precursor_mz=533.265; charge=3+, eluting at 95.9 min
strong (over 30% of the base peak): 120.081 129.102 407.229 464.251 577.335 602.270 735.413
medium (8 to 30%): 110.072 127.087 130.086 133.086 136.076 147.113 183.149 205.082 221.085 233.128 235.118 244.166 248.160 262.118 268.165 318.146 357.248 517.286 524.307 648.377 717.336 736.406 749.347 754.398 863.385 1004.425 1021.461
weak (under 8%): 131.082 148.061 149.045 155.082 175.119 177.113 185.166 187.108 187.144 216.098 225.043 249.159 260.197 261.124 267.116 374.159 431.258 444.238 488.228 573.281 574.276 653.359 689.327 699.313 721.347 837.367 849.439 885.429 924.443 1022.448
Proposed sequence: GC(+57.02)RVEFNSAIGPYK - 99%
Modified residues: carbamidomethylation on C2 | Theoretical neutral mass: 1596.7719 Da | Intensity explained: 68% | Cleavages seen: 9 of 13 | From protein: NADP-specific glutamate dehydrogenase (gdhA, P55990) | Residues whose order the peaks leave open: G1-R3, V4-E5, P12-Y13
Assigned peaks:
ion	m/z
y4	464.251
y5	577.335
imm. F	120.081
b5	602.270
y7	735.413
y3	407.229
y1-H2O	129.102
y1	147.113
y1-NH3	130.086
y6	648.377
imm. Y	136.076
internal-IGP	268.165
b6	749.347
b13-H2O²⁺	717.336
b7	863.385
b9-NH3	1004.425
internal-GP-CO	127.087
internal-PY-CO	233.128
internal-FN	262.118
internal-GPY	318.146
b9	1021.461
b3	374.159
internal-GP	155.082
a5	574.276
a6	721.347
y8	849.439
internal-PY	261.124

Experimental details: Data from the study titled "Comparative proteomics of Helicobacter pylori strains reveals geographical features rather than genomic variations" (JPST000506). Sample details: organism: Helicobacter pylori. Proteins were cut into peptides with trypsin.